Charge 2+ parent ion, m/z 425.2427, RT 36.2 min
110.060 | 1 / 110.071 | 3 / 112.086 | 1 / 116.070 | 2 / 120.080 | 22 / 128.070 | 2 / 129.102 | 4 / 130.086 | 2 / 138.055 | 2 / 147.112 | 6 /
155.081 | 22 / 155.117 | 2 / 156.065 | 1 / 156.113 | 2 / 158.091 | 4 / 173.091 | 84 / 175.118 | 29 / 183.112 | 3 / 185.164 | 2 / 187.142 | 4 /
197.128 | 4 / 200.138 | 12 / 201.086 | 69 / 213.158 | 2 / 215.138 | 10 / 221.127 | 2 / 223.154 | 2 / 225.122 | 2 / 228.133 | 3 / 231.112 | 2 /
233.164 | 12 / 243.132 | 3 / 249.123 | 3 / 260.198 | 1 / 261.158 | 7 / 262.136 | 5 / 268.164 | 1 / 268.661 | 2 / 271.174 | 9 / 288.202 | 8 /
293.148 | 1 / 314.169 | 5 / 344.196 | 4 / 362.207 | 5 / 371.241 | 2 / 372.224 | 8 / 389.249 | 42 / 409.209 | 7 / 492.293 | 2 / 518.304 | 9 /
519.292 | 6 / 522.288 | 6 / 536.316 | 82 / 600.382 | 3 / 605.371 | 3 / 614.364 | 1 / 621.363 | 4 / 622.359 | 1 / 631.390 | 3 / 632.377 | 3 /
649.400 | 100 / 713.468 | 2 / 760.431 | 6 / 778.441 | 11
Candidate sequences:
* AELFTLR [high]
Molecular formula: C39H64N10O11 | Theoretical neutral mass: 848.4756 Da | Matched intensity: 83% | Precursor neutral mass: 848.471 Da | Residues whose order the peaks leave open: none
Annotated peaks: 112.086 -> immonium R-NH3, 120.080 -> immonium F, 158.091 -> y1-NH3, 173.091 -> a2, 175.118 -> y1, 187.142 -> internal TL-CO, 197.128 -> internal TL-H2O, 201.086 -> b2, 215.138 -> internal TL, 221.127 -> internal FT-CO, 225.122 -> internal EL-H2O, 231.112 -> internal FT-H2O, 233.164 -> internal LF-CO, 243.132 -> internal EL, 249.123 -> internal FT, 261.158 -> internal LF, 268.661 -> y4++, 271.174 -> y2-NH3, 288.202 -> y2, 314.169 -> b3, 344.196 -> internal LFT-H2O, 362.207 -> internal LFT, 371.241 -> y3-H2O, 372.224 -> y3-NH3, 389.249 -> y3, 518.304 -> y4-H2O, 519.292 -> y4-NH3, 536.316 -> y4, 631.390 -> y5-H2O, 632.377 -> y5-NH3, 649.400 -> y5, 760.431 -> y6-H2O, 778.441 -> y6

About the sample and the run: Proteins were proteolysed with trypsin. Mass spectrometer: Orbitrap Exploris 480. Fragmentation method: HCD.